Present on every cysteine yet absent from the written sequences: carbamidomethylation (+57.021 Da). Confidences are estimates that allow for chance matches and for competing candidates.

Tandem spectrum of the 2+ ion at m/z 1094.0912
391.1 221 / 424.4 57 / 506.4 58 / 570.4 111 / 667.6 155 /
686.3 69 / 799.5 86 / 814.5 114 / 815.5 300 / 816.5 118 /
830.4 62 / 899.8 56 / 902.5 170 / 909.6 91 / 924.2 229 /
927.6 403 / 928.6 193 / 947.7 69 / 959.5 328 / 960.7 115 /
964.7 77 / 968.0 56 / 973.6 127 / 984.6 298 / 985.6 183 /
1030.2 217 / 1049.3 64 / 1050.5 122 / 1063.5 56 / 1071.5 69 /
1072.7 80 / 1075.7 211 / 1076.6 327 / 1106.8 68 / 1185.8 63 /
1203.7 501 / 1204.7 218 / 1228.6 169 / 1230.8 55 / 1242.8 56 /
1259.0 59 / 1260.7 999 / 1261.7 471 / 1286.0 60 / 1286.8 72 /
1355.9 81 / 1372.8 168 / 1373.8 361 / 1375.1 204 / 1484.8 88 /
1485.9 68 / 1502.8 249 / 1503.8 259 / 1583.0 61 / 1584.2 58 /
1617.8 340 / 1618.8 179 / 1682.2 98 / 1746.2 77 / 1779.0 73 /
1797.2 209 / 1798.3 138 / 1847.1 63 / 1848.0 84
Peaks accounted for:
y3 +SER: 391.1
y4 +D: 506.4
y7 +PIV: 815.5
y8 +S: 902.5
y9 +G: 959.5
y10 +F: 1106.8
y11 +P: 1203.7
y12 +G: 1260.7
y13 +L: 1373.8
y14 +E: 1502.8
y15 +D: 1617.8
y17 +TK: 1847.1
y17(2+): 924.2
y18(2+) +V: 973.6
y19(2+) +L: 1030.2
b5: 570.4
b7 +DE: 814.5
b8 +L: 927.6
b9 +G: 984.6
b11 +PF: 1228.6
b12 +G: 1286.0
b13 +S: 1372.8
b15 +PI: 1583.0
b16 +V: 1682.2
b17 +D: 1797.2
y11-H2O: 1185.8
y14-H2O: 1484.8
y18-H2O(2+): 964.7
b4-H2O: 424.4
b6-H2O: 667.6
b8-H2O: 909.6
b17-H2O: 1779.0
a8: 899.8
y7 13C: 816.5
b8 13C: 928.6
y9 13C: 960.7
b9 13C: 985.6
y11 13C: 1204.7
y12 13C: 1261.7
y14-H2O 13C: 1485.9
y14 13C: 1503.8
b15 13C: 1584.2
y15 13C: 1618.8
b17 13C: 1798.3
y17 13C: 1848.0
Top hit: KLVTKDELGPFGSPIVDSER (99%)
Mods: none | Chemical formula: C97H159N25O32 | Calculated monoisotopic mass: 2186.1583 Da | Measured neutral mass: 2186.168 Da | Stretches of unproven order: T4-K5, P14-I15, S18-R20

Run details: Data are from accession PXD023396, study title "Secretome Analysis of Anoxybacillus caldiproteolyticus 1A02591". The sample derives from Thermaerobacillus caldiproteolyticus. Recorded for this sample: strain: 1A02591; material: culture supernatant (secretome); medium: casein medium (0.3% casein, 0.2% yeast extract, artificial seawater, pH 7.5); time: 12 h growth at 55°C; extract: TCA/acetone precipitated proteins, trypsin digest; genome: JAEILW000000000. Protease for the digest: trypsin. Instrument: LTQ Orbitrap Elite, CID. Fragments were measured at unit resolution, so match them within 0.5 m/z.